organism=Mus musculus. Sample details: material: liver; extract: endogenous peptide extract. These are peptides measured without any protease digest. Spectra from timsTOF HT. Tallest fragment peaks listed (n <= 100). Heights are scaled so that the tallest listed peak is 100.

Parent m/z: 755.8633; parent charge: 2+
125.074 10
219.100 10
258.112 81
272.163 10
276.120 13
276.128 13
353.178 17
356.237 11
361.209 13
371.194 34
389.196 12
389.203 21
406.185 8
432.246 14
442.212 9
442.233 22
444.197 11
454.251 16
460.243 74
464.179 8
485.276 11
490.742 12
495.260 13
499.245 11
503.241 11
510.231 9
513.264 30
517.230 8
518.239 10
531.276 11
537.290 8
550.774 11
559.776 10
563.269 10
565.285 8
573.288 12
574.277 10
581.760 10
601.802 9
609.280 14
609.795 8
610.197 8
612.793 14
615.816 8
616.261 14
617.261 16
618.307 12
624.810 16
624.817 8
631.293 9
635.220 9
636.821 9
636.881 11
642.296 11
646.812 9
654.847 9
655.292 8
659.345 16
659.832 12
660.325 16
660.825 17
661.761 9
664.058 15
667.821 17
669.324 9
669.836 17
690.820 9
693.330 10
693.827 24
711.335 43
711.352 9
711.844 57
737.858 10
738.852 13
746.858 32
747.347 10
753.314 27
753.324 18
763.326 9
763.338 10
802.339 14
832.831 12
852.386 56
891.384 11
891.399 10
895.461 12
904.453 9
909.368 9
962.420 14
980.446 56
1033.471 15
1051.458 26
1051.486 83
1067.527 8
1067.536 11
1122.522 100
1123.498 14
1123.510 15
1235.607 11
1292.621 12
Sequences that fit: {"SSTIAAQVHDGPQEA": "very high"}
Mass error: +4.0 ppm | Explained intensity: 54% | Bond coverage: 10 of 14 | Source protein: Polymeric immunoglobulin receptor (Pigr, O70570) | Position in protein: 757-771 | Taxon: Mus musculus | Neutral mass: 1509.712 Da | Stretches of unproven order: S1-T3, D10-G11, P12-Q13
Assigned peaks:
219.10 → y2 +EA
616.26 → y6
753.31 → y7 +H
852.39 → y8 +V
980.45 → y9 +Q
1051.49 → y10 +A
1122.52 → y11 +A
1235.61 → y12 +I
618.31 → y12^2
276.12 → b3 +SST
389.20 → b4 +I
460.24 → b5 +A
531.28 → b6 +A
659.35 → b7 +Q
895.46 → b9 +VH
1067.53 → b11 +DG
1292.62 → b13 +PQ
646.81 → b13^2
711.34 → b14^2 +E
962.42 → y9-18
1033.47 → y10-18
517.23 → y10-18^2
609.80 → y12-17^2
659.83 → y13-18^2
660.33 → y13-17^2
258.11 → b3-18
371.19 → b4-18
442.23 → b5-18
513.26 → b6-18
574.28 → b12-17^2
361.21 → a4
432.25 → a5
746.86 → precursor-18^2
747.35 → precursor-17^2
660.83 → y13-17^2 isotope